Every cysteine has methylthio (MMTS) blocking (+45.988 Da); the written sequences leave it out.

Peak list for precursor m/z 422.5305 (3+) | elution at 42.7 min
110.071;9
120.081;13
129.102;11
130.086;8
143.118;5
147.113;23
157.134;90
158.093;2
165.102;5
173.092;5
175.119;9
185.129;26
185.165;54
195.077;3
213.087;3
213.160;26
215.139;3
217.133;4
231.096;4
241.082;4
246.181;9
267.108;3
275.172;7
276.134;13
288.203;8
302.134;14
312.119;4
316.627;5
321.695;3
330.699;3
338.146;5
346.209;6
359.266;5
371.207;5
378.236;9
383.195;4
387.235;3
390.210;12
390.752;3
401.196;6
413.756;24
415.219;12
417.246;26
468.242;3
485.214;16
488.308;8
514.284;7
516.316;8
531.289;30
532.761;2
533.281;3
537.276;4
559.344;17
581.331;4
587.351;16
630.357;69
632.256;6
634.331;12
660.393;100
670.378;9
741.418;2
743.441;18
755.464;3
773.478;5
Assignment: HEAFM[+15.9949]PFSAGR
P(correct): 90%
Elemental formula: C56H80N16O16S; Explained intensity: 12%; Precursor neutral mass: 1264.570 Da; Order not fixed by the main ion series: H1-E2, S8-G10
Fragment matches:
ion	m/z
y1	175.119
y4	390.210
y5	537.276
y6	634.331
b2	267.108
b3	338.146
b4	485.214
b5	632.256
b5 2+	316.627
y1-NH3	158.093
p-CH4SO 3+	401.196
imm H	110.071
imm F	120.081
Looks chimeric with: ALTAEIVK, 2+, precursor 422.76. Ions: y1 147.113, b2 185.129, y2 246.181, y3 359.266, y4 488.308, y5 559.344, y6 660.393, y7 773.478

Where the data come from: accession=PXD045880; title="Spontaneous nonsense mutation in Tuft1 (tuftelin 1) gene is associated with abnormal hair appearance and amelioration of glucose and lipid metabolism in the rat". The material is from Rattus norvegicus. The sample: strain: BXH6 recombinant inbred; material: liver; genotype: Tuft1 nonsense mutant. Proteolysis: trypsin. The peptide ions were fragmented by HCD; the mass spectrometer was Orbitrap Exploris 480.